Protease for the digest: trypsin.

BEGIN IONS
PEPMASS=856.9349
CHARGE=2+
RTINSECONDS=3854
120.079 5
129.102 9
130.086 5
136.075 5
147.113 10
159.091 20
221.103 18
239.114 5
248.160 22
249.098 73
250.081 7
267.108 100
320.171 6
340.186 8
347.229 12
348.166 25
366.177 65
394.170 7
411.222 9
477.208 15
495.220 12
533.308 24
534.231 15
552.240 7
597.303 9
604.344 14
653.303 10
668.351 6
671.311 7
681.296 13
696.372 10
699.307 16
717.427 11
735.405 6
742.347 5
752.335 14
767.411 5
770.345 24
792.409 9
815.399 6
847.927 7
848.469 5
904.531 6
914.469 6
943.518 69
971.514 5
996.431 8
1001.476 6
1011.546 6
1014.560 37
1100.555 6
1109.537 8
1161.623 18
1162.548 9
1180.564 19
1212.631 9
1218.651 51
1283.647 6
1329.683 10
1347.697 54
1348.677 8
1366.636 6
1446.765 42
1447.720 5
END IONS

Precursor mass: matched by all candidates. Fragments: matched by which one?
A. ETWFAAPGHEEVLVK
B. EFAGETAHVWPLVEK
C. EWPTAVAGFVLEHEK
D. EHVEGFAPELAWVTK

Final answer: D, EHVEGFAPELAWVTK. Number of matched b and y ions: 2 for A, 2 for B, 2 for C and 23 for D.

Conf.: secure, 99%
What each peak is:
m/z 147.11: y1
m/z 248.16: y2
m/z 347.23: y3
m/z 533.31: y4
m/z 604.34: y5
m/z 717.43: y6
m/z 943.52: y8
m/z 1014.56: y9
m/z 1161.62: y10
m/z 1218.65: y11
m/z 1347.70: y12
m/z 1446.77: y13
m/z 792.41: y14^2+
m/z 267.11: b2
m/z 366.18: b3
m/z 495.22: b4
m/z 552.24: b5
m/z 699.31: b6
m/z 770.35: b7
m/z 996.43: b9
m/z 1109.54: b10
m/z 1180.56: b11
m/z 1366.64: b12
m/z 129.10: y1-H2O
m/z 130.09: y1-NH3
m/z 1329.68: y12-H2O
m/z 249.10: b2-H2O
m/z 348.17: b3-H2O
m/z 477.21: b4-H2O
m/z 534.23: b5-H2O
m/z 681.30: b6-H2O
m/z 752.34: b7-H2O
m/z 1162.55: b11-H2O
m/z 239.11: a2
m/z 671.31: a6
m/z 742.35: a7
m/z 847.93: parent-H2O^2+
m/z 340.19: internal PEL
m/z 411.22: internal APEL
m/z 597.30: internal PELAW
m/z 696.37: internal PELAWV
m/z 120.08: immonium F
m/z 159.09: immonium W